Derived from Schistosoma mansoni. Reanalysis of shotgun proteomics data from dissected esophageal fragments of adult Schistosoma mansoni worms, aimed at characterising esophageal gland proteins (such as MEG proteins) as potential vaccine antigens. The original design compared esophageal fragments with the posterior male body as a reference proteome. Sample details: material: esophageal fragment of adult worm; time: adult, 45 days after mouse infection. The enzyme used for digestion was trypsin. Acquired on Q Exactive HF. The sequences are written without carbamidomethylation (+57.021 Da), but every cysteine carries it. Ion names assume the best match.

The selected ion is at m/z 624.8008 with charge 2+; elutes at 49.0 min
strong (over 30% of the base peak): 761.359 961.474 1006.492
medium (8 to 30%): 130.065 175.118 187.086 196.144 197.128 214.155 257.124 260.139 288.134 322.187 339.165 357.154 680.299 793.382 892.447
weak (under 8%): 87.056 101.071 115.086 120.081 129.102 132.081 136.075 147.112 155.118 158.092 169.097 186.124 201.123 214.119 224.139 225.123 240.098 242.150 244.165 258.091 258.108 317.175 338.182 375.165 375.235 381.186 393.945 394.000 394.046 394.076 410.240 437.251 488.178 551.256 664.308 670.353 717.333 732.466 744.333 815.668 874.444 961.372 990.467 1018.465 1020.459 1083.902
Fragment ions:
175.118: y1 +R
375.235: y3 +TV
664.308: y5 +CE
761.359: y6 +P
381.186: y6^2
874.444: y7 +I
961.474: y8 +S
288.134: b2 +TW
375.165: b3 +S
158.092: y1-NH3
744.333: y6-NH3
357.154: b3-H2O
260.139: a2
201.123: int SI
258.091: int PC
488.178: int PCET
Suggested sequence: TWSIPCETVR 90%
PTMs: only the fixed ones
Calculated monoisotopic mass: 1247.5969 Da
Precursor mass error: -7.9 ppm
Share of listed intensity explained: 48%
Bonds covered: 6 of 9
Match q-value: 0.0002
Likely also present: QINVIENDFR [z=2] - b2 242.150, y2 322.187, y4 551.256, y5 680.299, y6 793.382, y7 892.447, y8 1006.492